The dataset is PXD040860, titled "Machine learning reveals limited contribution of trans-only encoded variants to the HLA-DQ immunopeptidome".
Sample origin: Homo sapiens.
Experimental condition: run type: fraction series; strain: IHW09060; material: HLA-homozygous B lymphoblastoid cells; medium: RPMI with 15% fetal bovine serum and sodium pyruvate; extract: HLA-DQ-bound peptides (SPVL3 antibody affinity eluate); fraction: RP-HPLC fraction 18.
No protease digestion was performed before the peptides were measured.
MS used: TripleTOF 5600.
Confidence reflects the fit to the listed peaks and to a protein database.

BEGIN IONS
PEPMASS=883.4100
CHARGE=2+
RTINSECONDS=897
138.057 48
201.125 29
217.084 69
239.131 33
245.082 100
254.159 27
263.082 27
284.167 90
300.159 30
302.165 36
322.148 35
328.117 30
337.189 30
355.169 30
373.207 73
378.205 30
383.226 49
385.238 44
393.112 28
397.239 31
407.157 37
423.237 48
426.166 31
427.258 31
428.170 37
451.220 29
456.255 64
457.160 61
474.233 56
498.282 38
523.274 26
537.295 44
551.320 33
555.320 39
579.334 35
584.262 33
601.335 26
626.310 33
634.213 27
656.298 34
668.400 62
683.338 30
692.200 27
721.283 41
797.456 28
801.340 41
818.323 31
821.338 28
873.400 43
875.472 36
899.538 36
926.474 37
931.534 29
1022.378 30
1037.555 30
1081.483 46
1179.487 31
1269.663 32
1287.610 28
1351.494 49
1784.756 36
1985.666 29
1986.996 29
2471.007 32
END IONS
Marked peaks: y2 = 263.082, y6 = 721.283, y10 = 1179.487, y12 = 1351.494, b2 = 201.125, b3 = 302.165, b12 = 1287.610, y2-H2O = 245.082, b3-H2O = 284.167, b4-H2O = 397.239, b7-H2O = 668.400, b8-H2O = 797.456, b9-H2O = 926.474, b12-H2O = 1269.663, int STIA = 373.207, int IATV = 385.238
Call: ISTIATVEETNQTDED
How sure: probable, 90%
Modifications: none; Elemental formula: C71H116N18O34; Share of listed intensity explained: 30%; Cleavages seen: 7 of 15; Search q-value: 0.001; From protein: Interferon alpha/beta receptor 1 (IFNAR1, P17181); Protein positions: 508-523; Protein's organism: Homo sapiens